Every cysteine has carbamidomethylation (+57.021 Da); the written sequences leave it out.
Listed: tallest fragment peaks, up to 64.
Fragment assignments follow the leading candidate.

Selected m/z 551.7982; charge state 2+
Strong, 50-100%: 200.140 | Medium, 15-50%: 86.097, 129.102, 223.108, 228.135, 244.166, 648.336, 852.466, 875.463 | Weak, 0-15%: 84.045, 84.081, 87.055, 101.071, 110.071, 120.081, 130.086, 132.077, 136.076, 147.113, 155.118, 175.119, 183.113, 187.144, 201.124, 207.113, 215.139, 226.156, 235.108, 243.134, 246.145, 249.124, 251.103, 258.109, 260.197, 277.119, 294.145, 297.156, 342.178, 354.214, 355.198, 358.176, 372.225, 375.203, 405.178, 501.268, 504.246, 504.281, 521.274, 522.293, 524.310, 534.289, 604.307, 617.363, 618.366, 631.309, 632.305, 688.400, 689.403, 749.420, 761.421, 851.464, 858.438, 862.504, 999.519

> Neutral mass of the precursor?
1101.582 Da, where the mass equals 2 times (m/z − 1.00728).

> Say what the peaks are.
y1 (147.113); y2 (260.197); y6 (761.421); y7 (875.463); b2 (228.135); b3 (342.178); y1-H2O (129.102); y1-NH3 (130.086); y7-NH3 (858.438); a2 (200.140); immonium K-NH3 (84.081); immonium L/I (86.097); immonium N (87.055)

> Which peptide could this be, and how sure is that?
#1 LNNN(+0.98)LCILK - 95%

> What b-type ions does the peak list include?
b2 and b3.

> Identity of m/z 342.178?
That's b3 at m/z 342.178, in other words the first 3 residues (LNN), charge 1+.

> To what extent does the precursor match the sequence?
The m/z calculates to 551.7999, so the error is -3.1 ppm.